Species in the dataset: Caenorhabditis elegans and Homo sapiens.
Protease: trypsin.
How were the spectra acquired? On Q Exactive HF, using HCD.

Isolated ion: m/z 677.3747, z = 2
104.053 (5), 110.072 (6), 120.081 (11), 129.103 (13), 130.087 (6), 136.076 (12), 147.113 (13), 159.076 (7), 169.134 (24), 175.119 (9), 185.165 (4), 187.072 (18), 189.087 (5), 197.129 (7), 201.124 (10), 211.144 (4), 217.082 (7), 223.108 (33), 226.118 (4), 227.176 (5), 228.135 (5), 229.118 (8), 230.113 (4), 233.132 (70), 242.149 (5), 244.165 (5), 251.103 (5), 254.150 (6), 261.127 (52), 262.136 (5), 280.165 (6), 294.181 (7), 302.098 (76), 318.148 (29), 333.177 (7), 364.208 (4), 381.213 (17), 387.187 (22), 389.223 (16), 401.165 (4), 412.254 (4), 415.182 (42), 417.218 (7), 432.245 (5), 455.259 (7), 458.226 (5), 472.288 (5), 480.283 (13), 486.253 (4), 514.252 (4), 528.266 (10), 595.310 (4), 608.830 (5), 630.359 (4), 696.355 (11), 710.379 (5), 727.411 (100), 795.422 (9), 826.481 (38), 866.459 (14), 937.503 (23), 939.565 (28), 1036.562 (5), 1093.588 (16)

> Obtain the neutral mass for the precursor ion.
M = (m/z − 1.00728) × 2 = 1352.735 Da.

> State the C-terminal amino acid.
Arginine [R].

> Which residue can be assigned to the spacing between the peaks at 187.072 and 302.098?
Delta = 115.026; match: aspartate (D) (residue mass 115.027).

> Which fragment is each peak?
a2 (159.076); y1 (175.119); b2 (187.072); b3 (302.098); y7++ (364.208); a4 (387.187); b4 (415.182); y4-NH3 (455.259); y4 (472.288); b5 (528.266); y6 (630.359); y7-NH3 (710.379); y7 (727.411); y8 (826.481); y9 (939.565)

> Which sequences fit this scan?
DADIIVPSAPSLR - firm

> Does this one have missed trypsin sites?
It has none.

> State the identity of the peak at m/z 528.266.
The ion b5 accounts for m/z 528.266: the first 5 residues (DADII), charge 1+.

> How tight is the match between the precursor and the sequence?
Theoretical m/z 677.3723; mass error +3.6 ppm.